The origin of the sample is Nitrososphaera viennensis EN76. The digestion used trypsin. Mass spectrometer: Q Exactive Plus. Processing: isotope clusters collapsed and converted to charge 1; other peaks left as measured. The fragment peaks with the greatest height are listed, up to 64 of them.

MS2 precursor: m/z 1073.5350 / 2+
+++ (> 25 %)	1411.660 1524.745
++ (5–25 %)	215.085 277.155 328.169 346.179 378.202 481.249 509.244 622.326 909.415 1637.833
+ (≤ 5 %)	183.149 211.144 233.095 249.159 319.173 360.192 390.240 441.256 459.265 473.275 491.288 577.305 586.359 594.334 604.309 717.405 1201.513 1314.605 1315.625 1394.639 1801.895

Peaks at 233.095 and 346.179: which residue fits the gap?
The step is 113.084; leucine or isoleucine (L/I) has residue mass 113.084 and matches it.

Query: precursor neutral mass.
Neutral mass: 2145.055 Da; formula: (m/z − 1.00728) × 2.

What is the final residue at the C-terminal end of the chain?
R = arginine.

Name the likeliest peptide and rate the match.
MTLYILPLEYGQNYQSGR
Reliability: 0.99

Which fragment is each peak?
1411.660 is y12, 1524.745 is y13, 328.169 is b3-H2O, 509.244 is b4, 346.179 is b3, 1637.833 is y14, 378.202 is int TLY, 277.155 is int LY, 481.249 is a4, 909.415 is y8, 622.326 is b5, 215.085 is b2-H2O, 594.334 is a5, 491.288 is int TLYI, 1201.513 is y10, 249.159 is int LY-CO, 390.240 is int LYI, 233.095 is b2, 1394.639 is y12-NH3, 319.173 is y3, 1314.605 is y11, 211.144 is int LP, 360.192 is int TLY-H2O, 717.405 is b6-H2O, 183.149 is int LP-CO

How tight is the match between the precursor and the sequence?
m/z calculated: 1073.5355. Resulting error: -0.5 ppm.

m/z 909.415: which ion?
The signal at m/z 909.415 is annotated y8: the last 8 residues (GQNYQSGR), charge 1+.

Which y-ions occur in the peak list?
y3, y8, y10, y11, y12, y13 and y14.